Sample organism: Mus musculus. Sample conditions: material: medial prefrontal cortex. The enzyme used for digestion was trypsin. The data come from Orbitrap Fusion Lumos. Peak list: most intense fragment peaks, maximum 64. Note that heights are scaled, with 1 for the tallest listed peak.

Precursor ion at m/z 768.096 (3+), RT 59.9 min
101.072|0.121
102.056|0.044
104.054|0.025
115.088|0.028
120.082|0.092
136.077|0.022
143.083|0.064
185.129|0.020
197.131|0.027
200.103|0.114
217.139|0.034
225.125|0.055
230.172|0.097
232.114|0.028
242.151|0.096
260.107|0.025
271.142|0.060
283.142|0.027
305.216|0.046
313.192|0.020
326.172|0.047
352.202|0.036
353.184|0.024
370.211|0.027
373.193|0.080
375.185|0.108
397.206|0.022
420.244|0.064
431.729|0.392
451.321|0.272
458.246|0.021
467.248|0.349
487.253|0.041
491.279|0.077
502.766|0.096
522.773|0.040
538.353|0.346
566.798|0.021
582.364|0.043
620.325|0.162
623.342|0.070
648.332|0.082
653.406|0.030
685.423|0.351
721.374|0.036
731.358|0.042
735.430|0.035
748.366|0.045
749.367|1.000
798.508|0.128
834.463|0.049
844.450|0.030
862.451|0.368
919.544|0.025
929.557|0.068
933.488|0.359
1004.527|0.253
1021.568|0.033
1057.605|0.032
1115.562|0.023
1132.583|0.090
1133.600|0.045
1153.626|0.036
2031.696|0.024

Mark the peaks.
451.321	y1
538.353	y2
685.423	y3
798.508	y4
929.557	y5
1057.605	y6
420.244	b1
491.279	b2
620.325	b3
749.367	b4
862.451	b5
933.488	b6
1004.527	b7
1132.583	b8
731.358	b4-H2O
1115.562	b8-NH3
721.374	a4
115.088	int(AA-CO)
143.083	int(AA)
185.129	int(LA)
200.103	int(AQ)
232.114	int(QM-CO)
242.151	int(QL)
260.107	int(QM)
271.142	int(AAQ)
370.211	int(QLQ)
373.193	int(LQM)
101.072	imm Q
102.056	imm E
104.054	imm M
120.082	imm F
305.216	whole tag

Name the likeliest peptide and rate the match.
[TMTpro]-DAEELAAQLQMLFSK[TMTpro] (very high)

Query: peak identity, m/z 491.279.
For m/z 491.279, the assignment is b2: the first 2 residues (DA), charge 1+.

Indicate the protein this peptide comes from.
Chitobiosyldiphosphodolichol beta-mannosyltransferase (Alg1, Q921Q3), residues 412 to 426.